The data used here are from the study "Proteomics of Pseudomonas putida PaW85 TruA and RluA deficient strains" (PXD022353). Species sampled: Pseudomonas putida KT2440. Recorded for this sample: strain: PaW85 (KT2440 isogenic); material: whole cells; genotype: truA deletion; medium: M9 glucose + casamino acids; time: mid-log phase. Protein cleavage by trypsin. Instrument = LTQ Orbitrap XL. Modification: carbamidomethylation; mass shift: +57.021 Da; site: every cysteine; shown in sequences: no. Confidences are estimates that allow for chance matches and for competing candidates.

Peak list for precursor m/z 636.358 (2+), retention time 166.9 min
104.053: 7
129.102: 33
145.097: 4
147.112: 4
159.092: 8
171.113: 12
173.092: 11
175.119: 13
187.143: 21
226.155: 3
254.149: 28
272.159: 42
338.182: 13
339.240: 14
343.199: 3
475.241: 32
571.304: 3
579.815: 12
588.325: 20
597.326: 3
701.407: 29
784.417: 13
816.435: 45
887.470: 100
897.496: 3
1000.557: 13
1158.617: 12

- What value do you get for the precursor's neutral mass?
  Neutral mass = 2 × (m/z − 1.00728) = 1270.701 Da.

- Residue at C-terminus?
  R, arginine.

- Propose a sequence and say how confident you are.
  IGTIADLIHYR [99%]

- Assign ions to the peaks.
  171.113 = b2, 175.119 = y1, 254.149 = b3-H2O, 272.159 = b3, 338.182 = y2, 343.199 = int GTIA, 475.241 = y3, 571.304 = b6, 579.815 = y10++, 588.325 = y4, 701.407 = y5, 816.435 = y6, 887.470 = y7, 1000.557 = y8, 1158.617 = y10